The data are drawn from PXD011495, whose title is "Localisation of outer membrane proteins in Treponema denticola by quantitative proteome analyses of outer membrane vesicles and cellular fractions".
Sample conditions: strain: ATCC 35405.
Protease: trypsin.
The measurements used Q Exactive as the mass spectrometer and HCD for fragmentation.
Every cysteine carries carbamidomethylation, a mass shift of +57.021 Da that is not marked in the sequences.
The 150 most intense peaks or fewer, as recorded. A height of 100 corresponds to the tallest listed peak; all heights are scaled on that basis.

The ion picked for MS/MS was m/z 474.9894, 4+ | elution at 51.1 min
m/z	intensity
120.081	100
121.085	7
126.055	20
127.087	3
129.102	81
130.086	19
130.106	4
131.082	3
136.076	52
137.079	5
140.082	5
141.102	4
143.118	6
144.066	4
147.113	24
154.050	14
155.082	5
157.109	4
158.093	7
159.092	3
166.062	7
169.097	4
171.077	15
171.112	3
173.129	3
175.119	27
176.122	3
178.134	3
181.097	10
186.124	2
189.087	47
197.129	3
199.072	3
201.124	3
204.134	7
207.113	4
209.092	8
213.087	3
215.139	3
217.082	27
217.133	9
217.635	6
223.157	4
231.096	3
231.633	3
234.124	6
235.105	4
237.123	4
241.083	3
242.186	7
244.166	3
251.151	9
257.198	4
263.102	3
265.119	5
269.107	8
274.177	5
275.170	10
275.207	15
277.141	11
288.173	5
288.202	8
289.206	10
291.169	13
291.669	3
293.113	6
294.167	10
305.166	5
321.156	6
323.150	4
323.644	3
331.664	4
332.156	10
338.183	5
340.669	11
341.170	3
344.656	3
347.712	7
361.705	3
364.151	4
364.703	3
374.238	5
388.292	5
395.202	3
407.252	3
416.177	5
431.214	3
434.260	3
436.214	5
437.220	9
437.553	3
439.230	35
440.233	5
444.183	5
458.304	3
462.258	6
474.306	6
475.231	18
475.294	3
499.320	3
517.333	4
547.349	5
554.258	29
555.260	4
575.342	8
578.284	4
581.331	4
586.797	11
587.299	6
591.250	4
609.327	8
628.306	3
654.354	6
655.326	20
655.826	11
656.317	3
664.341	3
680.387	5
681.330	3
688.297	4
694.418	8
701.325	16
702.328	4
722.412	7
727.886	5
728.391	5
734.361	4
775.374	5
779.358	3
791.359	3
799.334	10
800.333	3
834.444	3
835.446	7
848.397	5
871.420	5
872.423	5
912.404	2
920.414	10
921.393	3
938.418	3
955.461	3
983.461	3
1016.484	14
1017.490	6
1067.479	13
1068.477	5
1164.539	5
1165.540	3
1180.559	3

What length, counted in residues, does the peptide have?
Number of residues: 16.

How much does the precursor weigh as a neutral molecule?
The m/z less the proton mass (1.00728), all multiplied by 4, is 1895.928 Da.

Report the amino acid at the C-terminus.
Residue: lysine (K).

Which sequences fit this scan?
SEEPFGDRDLAYEIKK [0.99]

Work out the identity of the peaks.
120.08	Imm-F
129.10	y1-H2O
136.08	Imm-Y
189.09	a2
217.08	b2
147.11	y1
130.09	y1-NH3
275.21	y2
251.15	y6+++
121.09	Imm-F isotope
654.35	y11++
727.89	y12++
388.29	y3
444.18	int(GDRD)
728.39	y12++ isotope
137.08	Imm-Y isotope
680.39	y5
364.15	int(AYE)
517.33	y4
130.11	y1-H2O isotope
257.20	y2-H2O
199.07	b2-H2O
499.32	y4-H2O